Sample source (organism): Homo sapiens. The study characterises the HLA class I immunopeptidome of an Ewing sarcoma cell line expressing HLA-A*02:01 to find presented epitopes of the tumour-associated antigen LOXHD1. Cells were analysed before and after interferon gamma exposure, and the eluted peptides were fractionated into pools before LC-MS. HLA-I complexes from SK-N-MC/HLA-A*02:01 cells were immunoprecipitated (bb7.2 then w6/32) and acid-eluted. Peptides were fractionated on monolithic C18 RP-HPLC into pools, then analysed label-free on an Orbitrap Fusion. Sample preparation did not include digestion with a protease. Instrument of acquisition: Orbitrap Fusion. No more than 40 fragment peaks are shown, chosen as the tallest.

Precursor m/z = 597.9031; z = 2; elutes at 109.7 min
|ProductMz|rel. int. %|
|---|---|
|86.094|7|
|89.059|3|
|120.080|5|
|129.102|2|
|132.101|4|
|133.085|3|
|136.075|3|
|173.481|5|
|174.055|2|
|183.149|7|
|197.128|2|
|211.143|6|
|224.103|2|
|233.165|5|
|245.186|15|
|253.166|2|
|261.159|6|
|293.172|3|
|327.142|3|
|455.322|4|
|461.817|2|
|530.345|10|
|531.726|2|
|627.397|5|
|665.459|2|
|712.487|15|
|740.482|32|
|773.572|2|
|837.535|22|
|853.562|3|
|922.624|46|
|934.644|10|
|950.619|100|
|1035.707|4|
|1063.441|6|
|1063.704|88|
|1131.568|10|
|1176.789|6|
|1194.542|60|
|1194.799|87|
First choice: FLLRPLPILL, probability 0.99
Modified residues: none
Calculated mass: 1193.7900 Da
Error: +1.4 ppm
Explained intensity: 79%
Bonds covered: 7 of 9
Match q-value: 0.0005
From protein: Phosphatidylserine decarboxylase proenzyme, mitochondrial (PISD, Q9UG56)
Protein's organism: Homo sapiens
Neutral mass: 1193.792 Da
Order not fixed by the main ion series: F1-L2, L3-R4
Annotation:
y1 132.10
y2 245.19
y4 455.32
y6 665.46
y8 934.64
b2 261.16
b4 530.35
b5 627.40
b6 740.48
b7 837.54
b8 950.62
b9 1063.70
a2 233.17
a6 712.49
a8 922.62
a9 1035.71
parent 1194.80
internal PL-CO 183.15
internal PL 211.14
immonium F 120.08